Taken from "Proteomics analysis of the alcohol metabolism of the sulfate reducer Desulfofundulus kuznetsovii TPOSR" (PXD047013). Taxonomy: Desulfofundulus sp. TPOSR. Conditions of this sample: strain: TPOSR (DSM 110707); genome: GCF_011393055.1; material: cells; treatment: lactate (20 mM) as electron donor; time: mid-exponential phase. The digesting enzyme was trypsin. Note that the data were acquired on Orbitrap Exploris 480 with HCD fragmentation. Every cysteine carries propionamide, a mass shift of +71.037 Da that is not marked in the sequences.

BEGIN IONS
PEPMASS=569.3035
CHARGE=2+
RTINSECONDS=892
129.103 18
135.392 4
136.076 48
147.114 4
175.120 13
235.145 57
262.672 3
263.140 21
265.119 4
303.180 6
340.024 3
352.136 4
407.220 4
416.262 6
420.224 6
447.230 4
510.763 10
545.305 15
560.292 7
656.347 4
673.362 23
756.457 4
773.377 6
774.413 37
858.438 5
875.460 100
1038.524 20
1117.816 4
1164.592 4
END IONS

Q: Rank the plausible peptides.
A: VYTTQEIQR
Probability correct: 99%

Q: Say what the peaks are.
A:
ion	m/z
imm Y	136.076
y1	175.120
a2	235.145
b2	263.140
int. YT	265.119
y2	303.180
y3	416.262
b4-H2O	447.230
y8-H2O^2+	510.763
y4	545.305
precursor-H2O^2+	560.292
y5	673.362
y6	774.413
y7-NH3	858.438
y7	875.460
y8	1038.524

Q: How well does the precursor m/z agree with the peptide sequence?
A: m/z calculated: 569.2986. Resulting error: +8.7 ppm.

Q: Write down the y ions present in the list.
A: y1, y2, y3, y4, y5, y6, y7 and y8.